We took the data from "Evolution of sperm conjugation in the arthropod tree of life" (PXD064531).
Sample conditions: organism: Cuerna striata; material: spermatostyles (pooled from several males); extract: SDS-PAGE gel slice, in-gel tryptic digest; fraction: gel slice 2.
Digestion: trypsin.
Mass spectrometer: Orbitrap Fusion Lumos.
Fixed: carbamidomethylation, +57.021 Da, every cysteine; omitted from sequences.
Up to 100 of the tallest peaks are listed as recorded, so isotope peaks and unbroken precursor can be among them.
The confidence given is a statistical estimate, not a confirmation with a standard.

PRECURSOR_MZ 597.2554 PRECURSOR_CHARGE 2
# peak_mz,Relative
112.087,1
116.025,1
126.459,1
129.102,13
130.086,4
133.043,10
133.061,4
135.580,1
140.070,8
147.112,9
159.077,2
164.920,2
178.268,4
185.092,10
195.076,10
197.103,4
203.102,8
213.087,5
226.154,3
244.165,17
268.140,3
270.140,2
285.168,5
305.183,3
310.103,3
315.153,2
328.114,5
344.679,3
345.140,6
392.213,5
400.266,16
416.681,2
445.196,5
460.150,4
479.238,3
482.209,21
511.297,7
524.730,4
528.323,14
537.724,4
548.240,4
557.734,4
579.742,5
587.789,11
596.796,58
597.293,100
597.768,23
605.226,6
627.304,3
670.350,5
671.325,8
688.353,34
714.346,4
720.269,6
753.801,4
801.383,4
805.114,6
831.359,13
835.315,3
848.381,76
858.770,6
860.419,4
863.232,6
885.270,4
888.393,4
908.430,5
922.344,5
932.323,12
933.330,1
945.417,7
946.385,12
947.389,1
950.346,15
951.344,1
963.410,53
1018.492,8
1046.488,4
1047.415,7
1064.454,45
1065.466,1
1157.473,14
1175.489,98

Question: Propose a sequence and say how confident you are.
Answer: ETDCCQRPK, 0.99

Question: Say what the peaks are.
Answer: 112.087 imm R-NH3; 129.102 y1-H2O; 130.086 y1-NH3; 133.043 imm C(cam); 147.112 y1; 203.102 a2; 213.087 b2-H2O; 226.154 y2-H2O; 244.165 y2; 285.168 internal QR; 328.114 b3-H2O; 344.679 y5++; 400.266 y3; 445.196 internal CQR; 482.209 y7++; 511.297 y4-NH3; 528.323 y4; 605.226 internal CCQR; 671.325 y5-NH3; 688.353 y5; 831.359 y6-NH3; 848.381 y6; 922.344 a7; 932.323 b7-H2O; 933.330 b7-H2O isotope; 946.385 y7-NH3; 947.389 y7-NH3 isotope; 950.346 b7; 951.344 b7 isotope; 963.410 y7; 1064.454 y8; 1065.466 y8 isotope

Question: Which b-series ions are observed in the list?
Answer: b7.

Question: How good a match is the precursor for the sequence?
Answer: The error is -0.2 ppm, given a calculated m/z of 597.2555.

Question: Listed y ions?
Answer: y1, y2, y3, y4, y5, y6, y7 and y8.